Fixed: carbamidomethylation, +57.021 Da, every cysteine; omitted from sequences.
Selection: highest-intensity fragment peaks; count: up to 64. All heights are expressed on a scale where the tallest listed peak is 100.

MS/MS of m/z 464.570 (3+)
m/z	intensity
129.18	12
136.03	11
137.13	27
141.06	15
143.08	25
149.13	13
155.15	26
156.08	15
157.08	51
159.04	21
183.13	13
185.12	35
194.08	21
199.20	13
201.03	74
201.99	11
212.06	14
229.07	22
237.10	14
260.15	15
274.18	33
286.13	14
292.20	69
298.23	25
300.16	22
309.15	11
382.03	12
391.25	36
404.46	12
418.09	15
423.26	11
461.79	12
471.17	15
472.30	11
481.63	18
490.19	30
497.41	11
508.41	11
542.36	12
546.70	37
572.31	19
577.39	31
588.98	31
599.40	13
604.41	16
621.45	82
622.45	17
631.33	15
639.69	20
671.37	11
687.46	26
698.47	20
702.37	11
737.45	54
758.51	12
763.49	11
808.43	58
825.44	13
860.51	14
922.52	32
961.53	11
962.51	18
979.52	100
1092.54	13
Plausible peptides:
* IADLGNACWVHK[Label:13C(6)15N(2)] - confident
Mods: a heavy SILAC label on K12
Monoisotopic mass: 1390.6907 Da
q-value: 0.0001
Annotation:
| m/z | ion |
|---|---|
| 137.13 | y1-H2O |
| 155.15 | y1 |
| 157.08 | a2 |
| 159.04 | immonium W |
| 185.12 | b2 |
| 274.18 | y2-H2O |
| 292.20 | y2 |
| 300.16 | b3 |
| 391.25 | y3 |
| 461.79 | y7²⁺ |
| 490.19 | y8²⁺ |
| 546.70 | y9²⁺ |
| 577.39 | y4 |
| 604.41 | y10²⁺ |
| 639.69 | y11²⁺ |
| 737.45 | y5 |
| 808.43 | y6 |
| 922.52 | y7 |
| 962.51 | y8-NH3 |
| 979.52 | y8 |
| 1092.54 | y9 |

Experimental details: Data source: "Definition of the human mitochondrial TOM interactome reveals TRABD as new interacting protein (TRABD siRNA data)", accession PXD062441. The sample is from Homo sapiens. Cleavage enzyme: trypsin. Instrument used: Orbitrap Ascend. Fragmentation used: HCD. Expect fragment mass errors of up to 0.5 m/z.